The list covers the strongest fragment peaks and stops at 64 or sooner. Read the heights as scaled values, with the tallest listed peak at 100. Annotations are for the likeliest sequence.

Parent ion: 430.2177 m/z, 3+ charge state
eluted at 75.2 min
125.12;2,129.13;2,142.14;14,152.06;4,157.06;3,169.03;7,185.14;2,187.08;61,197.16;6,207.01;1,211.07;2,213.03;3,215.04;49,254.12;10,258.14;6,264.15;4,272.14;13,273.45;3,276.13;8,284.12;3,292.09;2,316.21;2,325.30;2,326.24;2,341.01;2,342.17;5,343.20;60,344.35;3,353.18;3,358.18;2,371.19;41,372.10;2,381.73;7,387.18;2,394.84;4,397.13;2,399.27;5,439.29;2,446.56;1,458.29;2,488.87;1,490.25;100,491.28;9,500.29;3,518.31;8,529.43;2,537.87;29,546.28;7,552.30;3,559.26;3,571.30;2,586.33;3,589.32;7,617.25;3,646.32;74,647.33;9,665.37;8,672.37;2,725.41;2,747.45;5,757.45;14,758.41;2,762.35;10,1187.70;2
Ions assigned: {"y3 +SHR": 399.27, "y4 +F": 546.28, "y5 +A": 617.25, "y9++": 537.87, "b2 +TI": 215.04, "b5 +DND": 559.26, "b6 +L": 672.37, "b2-H2O": 197.16, "b7-H2O": 725.41, "a2": 187.08}
Best candidate: TIDNDLAFSHR
Certainty: very strong
Mods: none
Chemical formula: C55H85N17O19
Calculated mass: 1287.6208 Da
Mass error: +8.1 ppm
Matched intensity: 25%
Cleavages seen: 5 of 10
Species: Leishmania donovani
Precursor neutral mass: 1287.631 Da
Residues the ladder does not order: T1-I2, D3-D5, S9-R11

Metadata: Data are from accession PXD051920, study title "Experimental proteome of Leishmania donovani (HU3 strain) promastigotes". The sample derives from Leishmania donovani. Conditions of this sample: strain: HU3; material: promastigote cells; time: mid-logarithmic growth phase; medium: RPMI with 10% fetal bovine serum and hemin. The proteins had been digested by trypsin. Run on LTQ Orbitrap Velos. Fragment tolerance: 0.5 m/z.